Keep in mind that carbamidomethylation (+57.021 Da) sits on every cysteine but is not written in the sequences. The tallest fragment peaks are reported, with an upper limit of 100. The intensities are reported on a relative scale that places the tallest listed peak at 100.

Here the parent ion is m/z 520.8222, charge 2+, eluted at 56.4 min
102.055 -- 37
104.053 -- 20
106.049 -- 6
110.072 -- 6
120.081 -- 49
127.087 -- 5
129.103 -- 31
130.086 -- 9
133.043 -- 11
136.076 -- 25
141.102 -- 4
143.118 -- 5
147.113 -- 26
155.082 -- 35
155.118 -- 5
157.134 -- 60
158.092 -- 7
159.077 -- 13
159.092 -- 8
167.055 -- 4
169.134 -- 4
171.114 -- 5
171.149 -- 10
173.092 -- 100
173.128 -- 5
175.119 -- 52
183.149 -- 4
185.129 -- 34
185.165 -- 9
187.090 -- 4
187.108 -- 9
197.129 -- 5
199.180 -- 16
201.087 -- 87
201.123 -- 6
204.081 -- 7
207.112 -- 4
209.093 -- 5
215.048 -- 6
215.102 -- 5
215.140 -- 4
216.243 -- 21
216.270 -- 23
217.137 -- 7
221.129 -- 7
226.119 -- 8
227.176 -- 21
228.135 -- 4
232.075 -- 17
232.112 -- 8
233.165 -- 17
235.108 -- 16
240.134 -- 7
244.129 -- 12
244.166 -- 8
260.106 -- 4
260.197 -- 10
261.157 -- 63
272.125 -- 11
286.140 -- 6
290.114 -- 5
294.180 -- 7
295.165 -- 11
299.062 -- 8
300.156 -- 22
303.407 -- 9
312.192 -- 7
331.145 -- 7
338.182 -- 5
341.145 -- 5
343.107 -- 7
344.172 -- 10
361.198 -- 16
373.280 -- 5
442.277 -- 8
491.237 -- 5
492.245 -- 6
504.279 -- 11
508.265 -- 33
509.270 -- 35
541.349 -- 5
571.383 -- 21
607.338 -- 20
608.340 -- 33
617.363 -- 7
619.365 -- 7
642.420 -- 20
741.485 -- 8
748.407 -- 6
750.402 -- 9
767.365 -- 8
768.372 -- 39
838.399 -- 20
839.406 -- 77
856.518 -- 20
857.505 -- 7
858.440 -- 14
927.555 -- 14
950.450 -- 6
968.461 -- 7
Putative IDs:
  LADVAPTILK (0.99)
Modifications: none | Formula: C48H85N11O14 | Precursor mass error: +2.0 ppm | Intensity explained: 18% | Backbone bonds with an ion: 8 of 9
Peak identities:
| m/z | ion |
|---|---|
| 129.103 | y1-H2O |
| 130.086 | y1-NH3 |
| 147.113 | y1 |
| 157.134 | a2 |
| 185.129 | b2 |
| 260.197 | y2 |
| 300.156 | b3 |
| 373.280 | y3 |
| 571.383 | y5 |
| 642.420 | y6 |
| 741.485 | y7 |
| 856.518 | y8 |
| 927.555 | y9 |
Probable second peptide in the scan: AEACVFWR/2 at m/z 519.75, with y1 175.119, b2 201.087, b3 272.125, y2 361.198, y3 508.265, y4 607.338, y5 767.365, y6 838.399

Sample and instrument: The enzyme used for digestion was trypsin. Precursors were fragmented using HCD.